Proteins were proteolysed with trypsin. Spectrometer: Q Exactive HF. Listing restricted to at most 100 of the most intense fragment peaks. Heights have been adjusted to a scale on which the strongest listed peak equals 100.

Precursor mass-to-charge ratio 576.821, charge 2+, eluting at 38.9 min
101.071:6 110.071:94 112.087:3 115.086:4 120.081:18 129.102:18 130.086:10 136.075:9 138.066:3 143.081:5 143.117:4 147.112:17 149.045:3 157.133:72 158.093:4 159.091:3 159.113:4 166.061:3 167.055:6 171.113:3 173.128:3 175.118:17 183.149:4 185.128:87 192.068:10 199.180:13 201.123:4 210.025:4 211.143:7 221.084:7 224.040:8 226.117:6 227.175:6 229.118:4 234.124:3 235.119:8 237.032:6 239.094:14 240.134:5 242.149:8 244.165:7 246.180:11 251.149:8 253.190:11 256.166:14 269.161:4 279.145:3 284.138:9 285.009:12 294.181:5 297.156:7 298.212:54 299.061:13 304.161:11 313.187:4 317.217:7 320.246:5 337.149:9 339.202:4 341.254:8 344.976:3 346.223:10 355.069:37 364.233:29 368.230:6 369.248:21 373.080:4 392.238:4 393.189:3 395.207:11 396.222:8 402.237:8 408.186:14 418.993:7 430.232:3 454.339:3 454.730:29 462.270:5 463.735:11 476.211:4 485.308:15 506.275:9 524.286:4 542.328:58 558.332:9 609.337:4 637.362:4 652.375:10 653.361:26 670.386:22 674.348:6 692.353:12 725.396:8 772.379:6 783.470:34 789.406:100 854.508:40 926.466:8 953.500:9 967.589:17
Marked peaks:
110.071 imm. H
112.087 imm. R-NH3
158.093 y1-NH3
159.091 imm. W
175.118 y1
199.180 a2
227.175 b2
346.223 b3-H2O
364.233 b3
393.189 y3
395.207 y6^2
454.730 y7-H2O^2
463.735 y7^2
506.275 y4
674.348 y5-H2O
692.353 y5
772.379 y6-NH3
789.406 y6
926.466 y7
Peptide: ILHPWLSMR (prob. 0.70); alternatively ILHPWLAM[Oxidation]R (prob. 0.30)
Another sequence also explains some of the peaks.
Precursor neutral mass: 1151.627 Da